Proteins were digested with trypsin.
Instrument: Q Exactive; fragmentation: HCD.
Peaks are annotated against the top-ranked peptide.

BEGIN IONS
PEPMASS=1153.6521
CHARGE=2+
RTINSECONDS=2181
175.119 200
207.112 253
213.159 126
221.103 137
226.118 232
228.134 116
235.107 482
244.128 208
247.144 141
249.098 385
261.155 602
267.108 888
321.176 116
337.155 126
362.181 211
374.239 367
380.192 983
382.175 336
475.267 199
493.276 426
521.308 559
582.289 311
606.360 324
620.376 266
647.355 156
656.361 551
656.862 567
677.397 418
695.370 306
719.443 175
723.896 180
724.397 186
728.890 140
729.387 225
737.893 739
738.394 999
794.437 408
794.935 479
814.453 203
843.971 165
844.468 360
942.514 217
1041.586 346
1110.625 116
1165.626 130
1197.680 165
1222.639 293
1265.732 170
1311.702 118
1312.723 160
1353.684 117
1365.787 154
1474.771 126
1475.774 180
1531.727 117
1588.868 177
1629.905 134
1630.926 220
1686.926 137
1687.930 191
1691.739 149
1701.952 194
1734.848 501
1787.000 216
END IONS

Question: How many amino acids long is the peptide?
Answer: Residues: 20.

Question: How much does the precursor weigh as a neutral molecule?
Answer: Neutral mass: 2305.290 Da; formula: (m/z − 1.00728) × 2.

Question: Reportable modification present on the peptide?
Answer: No reportable modification.

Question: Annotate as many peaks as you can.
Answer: y2 +NK 261.155 | y3 +L 374.239 | y4 +F 521.308 | y5 +V 620.376 | y6 +V 719.443 | y11 1265.732 | y14 +HQV 1629.905 | b2 +EH 267.108 | b3 +I 380.192 | b4 +L 493.276 | b5 +L 606.360 | b6 +A 677.397 | b7 +H 814.453 | b8 +Q 942.514 | b9 +V 1041.586 | b11 +GV 1197.680 | b12 +N 1311.702 | b12²⁺ 656.361 | b13 +Y 1474.771 | b13²⁺ 737.893 | b14²⁺ +I 794.437 | b15 +V 1686.926 | b15²⁺ 843.971 | y2-NH3 244.128 | b2-H2O 249.098 | b3-H2O 362.181 | b4-H2O 475.267 | b12-H2O²⁺ 647.355 | b13-H2O²⁺ 728.890 | b13-NH3²⁺ 729.387 | int. IV 213.159 | int. QV 228.134 | int. VF 247.144 | b12²⁺ 13C 656.862 | b13²⁺ 13C 738.394 | b14²⁺ 13C 794.935 | b13 13C 1475.774 | b15 13C 1687.930

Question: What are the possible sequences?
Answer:
#1 EHILLAHQVGVNYIVVFLNK 0.90
#2 HEILLAHQVGVNYIVVFLNK 0.05
These differ by one swap of neighbours.

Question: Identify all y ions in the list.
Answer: y2, y3, y4, y5, y6, y11 and y14.

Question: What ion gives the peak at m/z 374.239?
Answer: At m/z 374.239 the ion is y3, which denotes the last 3 residues (LNK), charge 1+.

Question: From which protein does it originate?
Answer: Elongation factor Tu (tuf, L7VVM9, Thermoclostridium stercorarium), residues 120 to 139.

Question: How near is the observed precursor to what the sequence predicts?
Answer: The theoretical m/z is 1153.6546, which gives an error of -2.2 ppm.